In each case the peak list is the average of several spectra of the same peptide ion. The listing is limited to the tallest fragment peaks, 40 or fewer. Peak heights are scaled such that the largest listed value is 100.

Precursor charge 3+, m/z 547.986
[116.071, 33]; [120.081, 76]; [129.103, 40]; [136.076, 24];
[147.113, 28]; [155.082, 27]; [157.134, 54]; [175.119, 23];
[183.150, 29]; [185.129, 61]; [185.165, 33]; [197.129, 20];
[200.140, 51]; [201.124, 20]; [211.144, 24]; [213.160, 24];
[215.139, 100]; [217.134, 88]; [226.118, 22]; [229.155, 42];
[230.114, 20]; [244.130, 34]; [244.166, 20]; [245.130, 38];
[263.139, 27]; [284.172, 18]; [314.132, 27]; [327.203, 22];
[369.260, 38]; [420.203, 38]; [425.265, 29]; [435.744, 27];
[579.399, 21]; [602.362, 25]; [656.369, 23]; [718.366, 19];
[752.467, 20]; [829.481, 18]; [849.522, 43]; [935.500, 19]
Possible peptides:
* RLVPLQGFELNSLR [0.90]
Chemical formula: C74H124N22O20
Theoretical neutral mass: 1640.9362 Da
Share of listed intensity explained: 15%
Bonds covered: 5 of 13
Annotation: 120.08 [immonium F], 175.12 [y1], 369.26 [b3], 579.40 [b5], 602.36 [y5], 935.50 [y8]

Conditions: The origin of the sample is Escherichia coli. Frag. method: HCD.